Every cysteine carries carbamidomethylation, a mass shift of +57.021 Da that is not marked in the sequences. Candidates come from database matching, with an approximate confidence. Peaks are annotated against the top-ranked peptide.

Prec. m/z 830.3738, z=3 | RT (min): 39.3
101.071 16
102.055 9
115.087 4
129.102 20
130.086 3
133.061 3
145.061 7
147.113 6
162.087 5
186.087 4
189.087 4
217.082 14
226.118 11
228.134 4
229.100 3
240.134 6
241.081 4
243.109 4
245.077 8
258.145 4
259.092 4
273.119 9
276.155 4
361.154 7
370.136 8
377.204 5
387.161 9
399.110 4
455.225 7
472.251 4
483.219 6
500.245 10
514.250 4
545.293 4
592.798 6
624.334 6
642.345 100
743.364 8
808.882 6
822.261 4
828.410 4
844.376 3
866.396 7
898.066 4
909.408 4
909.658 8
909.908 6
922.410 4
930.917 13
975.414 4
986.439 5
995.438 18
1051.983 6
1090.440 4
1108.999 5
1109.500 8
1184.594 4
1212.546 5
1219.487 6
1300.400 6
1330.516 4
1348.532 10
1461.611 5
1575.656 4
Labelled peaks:
147.113: y1
276.155: y2
377.204: y3
545.293: y5
642.345: y6
828.410: y8
743.364: y14 2+
808.882: y15 2+
866.396: y16 2+
930.917: y17 2+
995.438: y18 2+
1051.983: y19 2+
1108.999: y20 2+
145.061: b2
273.119: b3
387.161: b4
500.245: b5
129.102: y1-H2O
130.086: y1-NH3
258.145: y2-H2O
624.334: y6-H2O
922.410: y17-NH3 2+
986.439: y18-H2O 2+
370.136: b4-NH3
483.219: b5-NH3
472.251: a5
186.087: internal GQ
189.087: internal SE-CO
217.082: internal SE
228.134: internal NL
241.081: internal EE-H2O
243.109: internal QN
245.077: internal ED
259.092: internal EE
101.071: Imm-Q
102.055: Imm-E
1109.500: y20 2+ 13C
What it could be:
1) SGQNLEEDMGQSEQKADPPATEK, probability 99%
Chemical formula: C100H161N29O43S
Monoisotopic mass: 2488.1024 Da
Error: -1.1 ppm
Bonds covered: 14 of 22
Taxon: Homo sapiens
Measured neutral mass: 2488.100 Da
Order not shown by the fragments: S1-G2, G10-K15, A16-D17, P19-A20

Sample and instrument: In terms of species, the sample is from Homo sapiens. Fragmentation type: HCD.